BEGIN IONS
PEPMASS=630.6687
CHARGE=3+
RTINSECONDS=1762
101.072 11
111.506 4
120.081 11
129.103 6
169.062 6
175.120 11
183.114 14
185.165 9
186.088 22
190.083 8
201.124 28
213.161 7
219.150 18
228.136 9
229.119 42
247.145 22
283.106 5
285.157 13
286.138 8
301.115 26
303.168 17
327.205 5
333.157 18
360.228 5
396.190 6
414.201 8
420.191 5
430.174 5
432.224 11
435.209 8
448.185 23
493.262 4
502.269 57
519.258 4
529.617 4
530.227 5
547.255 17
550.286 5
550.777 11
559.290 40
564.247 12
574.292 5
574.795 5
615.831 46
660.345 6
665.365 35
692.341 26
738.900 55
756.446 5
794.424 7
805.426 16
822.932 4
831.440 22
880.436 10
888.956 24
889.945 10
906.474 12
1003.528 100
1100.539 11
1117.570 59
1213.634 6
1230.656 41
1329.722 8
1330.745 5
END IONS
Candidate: IDGQFVINPTIKEMER
Confidence in the match: very strong
Not ruled out: none close
Theoretical neutral mass: 1888.9717 Da
Explained intensity: 85%
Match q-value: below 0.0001
Protein's organism: Nitratidesulfovibrio vulgaris
Neutral mass: 1888.984 Da
Order not fixed by the main ion series: E13-E15
Identified fragments: {"1003.528": "y8", "1117.570": "y9", "502.269": "y8^2", "738.900": "y12^2", "615.831": "y10^2", "229.119": "b2", "1230.656": "y10", "559.290": "y9^2", "665.365": "y11^2", "201.124": "a2", "301.115": "int(DGQ)", "692.341": "y5", "888.956": "y15^2", "448.185": "int(DGQF)", "247.145": "int(FV)", "186.088": "int(GQ)", "831.440": "y14^2", "333.157": "int(GQF)", "219.150": "int(FV-CO)", "805.426": "y6", "564.247": "y4", "906.474": "y7", "1100.539": "y9-NH3", "175.120": "y1", "432.224": "int(GQFV)", "101.072": "imm Q", "550.777": "y9-NH3^2", "120.081": "imm F", "880.436": "y15-NH3^2", "228.136": "int(IN)", "185.165": "int(VI-CO)", "414.201": "b4", "1329.722": "y11", "286.138": "b3", "794.424": "y13-NH3^2", "213.161": "int(VI)", "396.190": "b4-H2O", "1213.634": "y10-NH3", "550.286": "y9-H2O^2", "360.228": "int(FVI)", "327.205": "int(VIN)", "822.932": "y14-NH3^2", "493.262": "y8-H2O^2"}

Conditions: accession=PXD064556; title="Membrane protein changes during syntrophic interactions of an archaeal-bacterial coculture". The study covers Nitratidesulfovibrio vulgaris str. Hildenborough and Methanococcus maripaludis S2. The sample: material: whole cells; medium: CCMA medium, anaerobic, 37 °C; time: stationary phase. The proteins were cleaved with trypsin. Which instrument and fragmentation? Orbitrap Exploris 480 and HCD.